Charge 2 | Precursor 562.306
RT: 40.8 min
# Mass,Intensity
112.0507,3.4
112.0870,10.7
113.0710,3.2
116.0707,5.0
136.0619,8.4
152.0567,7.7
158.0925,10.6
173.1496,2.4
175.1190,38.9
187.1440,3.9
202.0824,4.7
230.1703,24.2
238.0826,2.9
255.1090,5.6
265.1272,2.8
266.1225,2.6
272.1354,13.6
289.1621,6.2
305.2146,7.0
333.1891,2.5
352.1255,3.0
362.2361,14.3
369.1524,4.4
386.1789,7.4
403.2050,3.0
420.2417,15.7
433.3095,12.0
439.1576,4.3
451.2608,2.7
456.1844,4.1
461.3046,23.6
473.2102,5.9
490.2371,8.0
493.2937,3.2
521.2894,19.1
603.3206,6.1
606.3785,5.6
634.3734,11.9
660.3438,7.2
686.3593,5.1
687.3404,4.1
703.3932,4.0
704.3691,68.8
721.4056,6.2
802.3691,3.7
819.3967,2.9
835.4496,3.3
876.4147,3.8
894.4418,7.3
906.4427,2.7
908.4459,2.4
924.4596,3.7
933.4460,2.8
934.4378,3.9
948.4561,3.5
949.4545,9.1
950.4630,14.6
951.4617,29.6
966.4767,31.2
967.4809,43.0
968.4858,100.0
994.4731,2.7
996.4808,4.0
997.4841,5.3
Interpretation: [+304.2071]-DTISNNR [very high, 99%]
Mods: a TMTpro tag on the N-terminus
Molecular formula: C39[13C]7H79N13[15N]2O17
Explained intensity: 38%
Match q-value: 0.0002
Protein: E3 ubiquitin-protein ligase TRIP12 (TRIP12, Q14669)
Protein positions: 1080-1086
Species: Homo sapiens
Neutral mass: 1122.597 Da
Fragment annotation: 112.0870 Imm-R-NH3 | 158.0925 y1-NH3 | 175.1190 y1 | 272.1354 y2-NH3 | 289.1621 y2 | 305.2146 whole tag | 386.1789 y3-NH3 | 403.2050 y3 | 420.2417 b1 | 473.2102 y4-NH3 | 490.2371 y4 | 493.2937 a2 | 521.2894 b2 | 603.3206 y5 | 606.3785 a3 | 634.3734 b3 | 686.3593 y6-H2O | 687.3404 y6-NH3 | 703.3932 b4-H2O | 704.3691 y6 | 721.4056 b4 | 835.4496 b5

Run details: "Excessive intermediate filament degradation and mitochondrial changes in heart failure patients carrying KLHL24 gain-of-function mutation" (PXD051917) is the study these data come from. The sample analysed here came from Homo sapiens. Digestion of the proteins employed trypsin. Recorded with HCD fragmentation (instrument: Orbitrap Exploris 480).